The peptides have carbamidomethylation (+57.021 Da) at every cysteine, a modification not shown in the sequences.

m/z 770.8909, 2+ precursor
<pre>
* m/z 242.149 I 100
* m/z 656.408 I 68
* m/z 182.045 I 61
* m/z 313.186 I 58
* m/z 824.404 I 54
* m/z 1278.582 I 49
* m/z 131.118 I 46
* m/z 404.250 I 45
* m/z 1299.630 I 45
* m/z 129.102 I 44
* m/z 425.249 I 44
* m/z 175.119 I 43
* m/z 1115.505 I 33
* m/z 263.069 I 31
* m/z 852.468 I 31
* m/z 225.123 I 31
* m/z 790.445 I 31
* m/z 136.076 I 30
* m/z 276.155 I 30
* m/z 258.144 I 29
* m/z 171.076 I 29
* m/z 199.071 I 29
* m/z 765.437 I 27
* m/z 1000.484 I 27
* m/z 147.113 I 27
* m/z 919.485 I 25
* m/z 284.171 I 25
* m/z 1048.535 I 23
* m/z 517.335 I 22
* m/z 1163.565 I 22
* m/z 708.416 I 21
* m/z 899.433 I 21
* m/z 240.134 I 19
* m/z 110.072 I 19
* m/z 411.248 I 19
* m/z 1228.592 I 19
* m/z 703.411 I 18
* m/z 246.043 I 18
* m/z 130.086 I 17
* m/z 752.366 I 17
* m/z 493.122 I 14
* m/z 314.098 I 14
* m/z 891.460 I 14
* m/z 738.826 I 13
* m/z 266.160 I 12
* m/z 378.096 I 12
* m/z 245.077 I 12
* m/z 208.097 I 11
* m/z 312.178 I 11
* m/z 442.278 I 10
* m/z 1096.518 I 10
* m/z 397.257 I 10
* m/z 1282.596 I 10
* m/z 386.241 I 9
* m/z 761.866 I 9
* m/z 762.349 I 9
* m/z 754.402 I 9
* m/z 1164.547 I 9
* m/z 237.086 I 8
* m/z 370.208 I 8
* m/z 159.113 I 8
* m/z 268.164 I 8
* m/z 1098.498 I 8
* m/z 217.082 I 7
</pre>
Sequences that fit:
* LQALDTGW(+15.99)NELHK [0.70]
Measured neutral mass: 1539.767 Da
Peak annotations: 110.072: H immonium, 129.102: y1-H2O, 130.086: y1-NH3, 147.113: y1, 225.123: b2-NH3, 242.149: b2, 266.160: y2-H2O, 284.171: y2, 313.186: b3, 397.257: y3, 824.404: y6-H2O, 899.433: y7, 1000.484: y8, 1115.505: y9, 1228.592: y10, 1282.596: y11-NH3, 1299.630: y11

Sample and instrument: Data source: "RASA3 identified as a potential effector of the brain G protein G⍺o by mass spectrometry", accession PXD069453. The sample originates from Mus musculus. The study asks whether activated Gαo directly binds effector proteins in the brain. Gαo complexes were immunopurified from mouse brain lysates pretreated with GDP or GTPγS, with control IgG immunoprecipitations as negative controls, in triplicate, and analysed by LC-MS/MS to find proteins enriched with active Gαo. Conditions of this sample: material: whole brain lysate immunoprecipitate; treatment: anti-Gαo IP, GTPγS; dose: 100 µM nucleotide; extract: gel plug in-gel tryptic digest. Proteolysis: trypsin. How were the spectra acquired? On Q Exactive Plus, using HCD.